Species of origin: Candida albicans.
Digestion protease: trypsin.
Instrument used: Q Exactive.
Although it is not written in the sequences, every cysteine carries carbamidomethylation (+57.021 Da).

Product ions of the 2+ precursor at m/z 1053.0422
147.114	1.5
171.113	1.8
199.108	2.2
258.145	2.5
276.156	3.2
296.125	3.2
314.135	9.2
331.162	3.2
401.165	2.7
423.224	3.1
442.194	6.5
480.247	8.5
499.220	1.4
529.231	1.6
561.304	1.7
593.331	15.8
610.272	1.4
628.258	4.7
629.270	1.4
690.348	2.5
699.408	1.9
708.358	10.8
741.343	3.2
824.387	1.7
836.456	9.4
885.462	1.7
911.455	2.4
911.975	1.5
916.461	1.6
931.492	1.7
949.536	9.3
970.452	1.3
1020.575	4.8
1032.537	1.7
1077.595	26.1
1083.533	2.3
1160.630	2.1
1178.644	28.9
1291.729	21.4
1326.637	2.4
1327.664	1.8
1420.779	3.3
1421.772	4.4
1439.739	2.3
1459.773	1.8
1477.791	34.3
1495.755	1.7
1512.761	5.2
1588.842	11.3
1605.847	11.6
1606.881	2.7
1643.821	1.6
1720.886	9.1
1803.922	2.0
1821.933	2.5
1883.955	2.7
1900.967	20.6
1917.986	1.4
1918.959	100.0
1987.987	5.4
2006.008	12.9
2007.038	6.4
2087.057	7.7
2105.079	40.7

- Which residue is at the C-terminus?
  Lysine, i.e. K.

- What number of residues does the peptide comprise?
  Length: 20 residues.

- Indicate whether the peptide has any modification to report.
  No modifications to list.

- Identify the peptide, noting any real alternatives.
  VSPTDQGELTGALKDLGFEK
How sure: confident

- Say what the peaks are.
  147.114 (y1 +K); 276.156 (y2 +E); 423.224 (y3 +F); 480.247 (y4 +G); 593.331 (y5 +L); 708.358 (y6 +D); 836.456 (y7 +K); 949.536 (y8 +L); 1020.575 (y9 +A); 1077.595 (y10 +G); 1178.644 (y11 +T); 1291.729 (y12 +L); 1420.779 (y13 +E); 1477.791 (y14 +G); 1605.847 (y15 +Q); 1720.886 (y16 +D); 1821.933 (y17 +T); 911.455 (y17^2); 1918.959 (y18 +P); 2006.008 (y19 +S); 1512.761 (b15); 258.145 (y2-H2O); 690.348 (y6-H2O); 1160.630 (y11-H2O); 1459.773 (y14-H2O); 1588.842 (y15-NH3); 1803.922 (y17-H2O); 1900.967 (y18-H2O); 1987.987 (y19-H2O); 2105.079 (precursor); 171.113 (int. LG); 199.108 (int. PT); 296.125 (int. PTD-H2O); 314.135 (int. PTD); 401.165 (int. SPTD); 442.194 (int. PTDQ); 628.258 (int. PTDQGE); 1421.772 (y13 13C)

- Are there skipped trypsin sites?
  1 skipped, after K14.

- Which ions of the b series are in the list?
  b15.